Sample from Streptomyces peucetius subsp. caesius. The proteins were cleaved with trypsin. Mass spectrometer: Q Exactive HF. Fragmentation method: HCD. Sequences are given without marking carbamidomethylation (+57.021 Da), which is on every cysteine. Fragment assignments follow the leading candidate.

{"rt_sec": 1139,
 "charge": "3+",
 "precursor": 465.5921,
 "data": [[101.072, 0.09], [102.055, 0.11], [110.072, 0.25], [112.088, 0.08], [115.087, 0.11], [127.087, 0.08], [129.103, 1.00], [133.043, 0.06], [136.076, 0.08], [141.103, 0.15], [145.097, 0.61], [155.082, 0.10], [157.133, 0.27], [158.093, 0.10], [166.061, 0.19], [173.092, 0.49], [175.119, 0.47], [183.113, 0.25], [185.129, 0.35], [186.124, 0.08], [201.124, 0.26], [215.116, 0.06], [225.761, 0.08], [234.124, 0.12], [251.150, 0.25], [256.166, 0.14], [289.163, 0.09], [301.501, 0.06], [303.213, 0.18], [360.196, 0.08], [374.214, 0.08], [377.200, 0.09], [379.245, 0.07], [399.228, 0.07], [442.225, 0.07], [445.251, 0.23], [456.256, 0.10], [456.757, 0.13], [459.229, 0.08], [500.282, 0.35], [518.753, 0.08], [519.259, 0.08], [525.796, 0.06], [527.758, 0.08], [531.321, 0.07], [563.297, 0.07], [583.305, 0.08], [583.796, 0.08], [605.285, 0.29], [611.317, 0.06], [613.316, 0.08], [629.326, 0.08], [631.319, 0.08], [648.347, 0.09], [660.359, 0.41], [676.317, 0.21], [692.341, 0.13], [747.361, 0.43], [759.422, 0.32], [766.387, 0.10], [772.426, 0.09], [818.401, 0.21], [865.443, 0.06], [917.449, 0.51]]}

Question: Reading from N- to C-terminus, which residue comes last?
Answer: Arginine (R).

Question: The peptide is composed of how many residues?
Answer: It contains 11 residues.

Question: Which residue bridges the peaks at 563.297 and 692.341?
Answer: Peak-to-peak difference 129.044; matches glutamate (E), residue mass 129.043.

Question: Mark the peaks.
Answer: imm(Q) = 101.072, imm(E) = 102.055, imm(H) = 110.072, imm(R-NH3) = 112.088, y1-NH3 = 158.093, y1 = 175.119, y2 = 303.213, y7^2 = 459.229, y8-H2O^2 = 518.753, y8-H2O^2+i = 519.259, y8^2 = 527.758, y4 = 563.297, y10^2 = 648.347, y5 = 692.341, y7 = 917.449

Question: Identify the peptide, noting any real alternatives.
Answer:
  VKIHPQEMEKR 0.99

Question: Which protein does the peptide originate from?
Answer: Valine--tRNA ligase (valS, A0ABY6I816), residues 389 to 399.

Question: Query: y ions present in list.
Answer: y1, y2, y4, y5, y7, y8 and y10.